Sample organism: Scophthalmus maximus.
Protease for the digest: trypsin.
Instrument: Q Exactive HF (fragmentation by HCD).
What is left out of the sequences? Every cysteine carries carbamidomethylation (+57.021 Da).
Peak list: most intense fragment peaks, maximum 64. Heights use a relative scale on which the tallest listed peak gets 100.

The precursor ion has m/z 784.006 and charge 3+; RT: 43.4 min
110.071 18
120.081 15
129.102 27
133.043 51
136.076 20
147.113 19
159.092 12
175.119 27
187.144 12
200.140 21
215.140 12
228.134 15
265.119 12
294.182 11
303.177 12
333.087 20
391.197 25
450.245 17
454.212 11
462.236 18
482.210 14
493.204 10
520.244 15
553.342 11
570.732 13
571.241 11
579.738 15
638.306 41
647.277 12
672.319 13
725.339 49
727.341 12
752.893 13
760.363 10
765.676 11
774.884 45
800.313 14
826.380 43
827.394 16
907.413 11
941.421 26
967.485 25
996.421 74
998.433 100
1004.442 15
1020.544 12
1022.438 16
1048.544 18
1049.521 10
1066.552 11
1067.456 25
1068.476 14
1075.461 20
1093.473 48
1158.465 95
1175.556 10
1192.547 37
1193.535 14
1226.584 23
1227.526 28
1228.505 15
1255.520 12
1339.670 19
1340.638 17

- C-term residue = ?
  Residue: arginine (R).

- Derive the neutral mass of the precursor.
  Taking the proton mass 1.00728 off the m/z and then multiplying by 3 gives 2348.996 Da.

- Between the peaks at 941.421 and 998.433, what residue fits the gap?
  The spacing of 57.012 matches glycine (G), whose residue mass is 57.021.

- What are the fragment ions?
  175.119 = y1 | 303.177 = y2 | 450.245 = y3 | 638.306 = y5 | 725.339 = y6 | 826.380 = y7 | 941.421 = y8 | 998.433 = y9 | 1158.465 = y10 | 579.738 = y10^2 | 907.413 = b7 | 454.212 = b7^2 | 1022.438 = b8 | 1093.473 = b9 | 1192.547 = b10 | 570.732 = y10-H2O^2 | 647.277 = b5-H2O | 760.363 = b6-H2O | 1075.461 = b9-H2O | 265.119 = a2 | 333.087 = internal CGD | 120.081 = imm. F | 133.043 = imm. C(cam) | 136.076 = imm. Y

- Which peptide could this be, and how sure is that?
  EYEKDLEDAVCGDTSGMFQR
Certainty: confident, 99%
Other contenders: none found